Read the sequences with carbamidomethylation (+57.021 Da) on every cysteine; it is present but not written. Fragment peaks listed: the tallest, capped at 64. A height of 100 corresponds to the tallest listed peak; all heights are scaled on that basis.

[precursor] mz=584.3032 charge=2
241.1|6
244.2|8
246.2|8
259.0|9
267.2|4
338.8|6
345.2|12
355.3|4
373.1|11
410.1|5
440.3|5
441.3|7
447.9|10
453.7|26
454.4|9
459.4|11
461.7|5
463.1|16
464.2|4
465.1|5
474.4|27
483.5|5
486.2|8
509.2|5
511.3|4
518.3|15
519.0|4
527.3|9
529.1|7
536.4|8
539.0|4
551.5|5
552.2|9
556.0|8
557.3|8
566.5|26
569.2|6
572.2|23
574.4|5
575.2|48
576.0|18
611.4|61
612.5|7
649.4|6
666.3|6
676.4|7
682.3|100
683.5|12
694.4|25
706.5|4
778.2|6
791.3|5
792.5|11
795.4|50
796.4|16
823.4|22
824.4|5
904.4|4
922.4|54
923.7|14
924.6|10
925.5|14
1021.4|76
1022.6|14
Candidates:
- GGEELAHEVVK [secure, 99%]
Chemical formula: C50H82N14O18
Theoretical neutral mass: 1166.5932 Da
Mass error: -1.1 ppm
Explained intensity: 63%
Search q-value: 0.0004
From protein: Formate--tetrahydrofolate ligase (fhs_3, A0A1F2PFH9)
Protein's organism: Acetobacterium wieringae
Measured neutral mass: 1166.592 Da
Fragment annotation: {"244.2": "b3+", "246.2": "y2+", "345.2": "y3+", "355.3": "b4-H2O+", "373.1": "b4+", "474.4": "y4+", "486.2": "b5+", "527.3": "y9++", "556.0": "y10++", "557.3": "b6+", "575.2": "precursor-H2O++", "611.4": "y5+", "612.5": "y5+ 13C", "666.3": "a7+", "676.4": "b7-H2O+", "682.3": "y6+", "683.5": "y6+ 13C", "694.4": "b7+", "795.4": "y7+", "796.4": "y7+ 13C", "823.4": "b8+", "824.4": "b8+ 13C", "904.4": "b9-H2O+", "922.4": "b9+", "1021.4": "b10+"}

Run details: Species listed for the study: Acetobacterium wieringae and Anaerotignum neopropionicum DSM 3847. Sample details: strain: Acetobacterium wieringae strain JM + Anaerotignum neopropionicum DSM 3847; material: cell pellet; treatment: carbon monoxide with 20 mM acetate; medium: basal medium with 1 mM formate, 0.1 g/L yeast extract, 20 mM acetate, CO/N2/CO2 (50:30:20) headspace; time: day 15; extract: SDS lysate, in-gel trypsin digest; fraction: gel slice 2. Proteolysis was carried out with trypsin. Instrument: LTQ Orbitrap (fragmentation by CID). Expect fragment mass errors of up to 0.5 m/z.